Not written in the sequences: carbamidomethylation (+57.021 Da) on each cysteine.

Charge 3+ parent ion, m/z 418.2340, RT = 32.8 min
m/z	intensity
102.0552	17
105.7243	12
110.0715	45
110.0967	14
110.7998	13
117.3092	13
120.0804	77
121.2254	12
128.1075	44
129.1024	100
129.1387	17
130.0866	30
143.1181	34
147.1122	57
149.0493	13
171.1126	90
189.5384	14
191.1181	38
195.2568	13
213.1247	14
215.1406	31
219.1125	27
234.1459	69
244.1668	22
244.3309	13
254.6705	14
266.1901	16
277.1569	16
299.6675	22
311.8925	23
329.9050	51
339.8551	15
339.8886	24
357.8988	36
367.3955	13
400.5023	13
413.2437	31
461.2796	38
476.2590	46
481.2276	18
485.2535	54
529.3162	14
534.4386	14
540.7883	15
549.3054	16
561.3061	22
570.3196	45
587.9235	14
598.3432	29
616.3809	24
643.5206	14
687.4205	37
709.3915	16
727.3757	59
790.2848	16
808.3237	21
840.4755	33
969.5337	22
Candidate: (ac)-LKEIEHNLSK
Certainty: 0.99
Mods: acetylation on the N-terminus
Chemical formula: C55H93N15O18
Precursor mass error: -1.7 ppm
Backbone bonds with an ion: 8 of 9
Source protein: DNA repair protein RAD50 (RAD50, Q92878)
Position in protein: 255-264
Organism: Homo sapiens
Ion assignments: y(1) 147.1122, y(2) 234.1459, y(4) 461.2796, y(5)++ 299.6675, y(6) 727.3757, y(8)++ 485.2535, y(9)++ 549.3054, b(3) 413.2437, y(1)-H2O 129.1024, y(1)-NH3 130.0866, y(9)-NH3++ 540.7883, b(2)-H2O 266.1901, a(1) 128.1075, E immonium 102.0552, H immonium 110.0715

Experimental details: The sample comes from Homo sapiens. Peptides were generated by digestion with trypsin. Frag. method: HCD.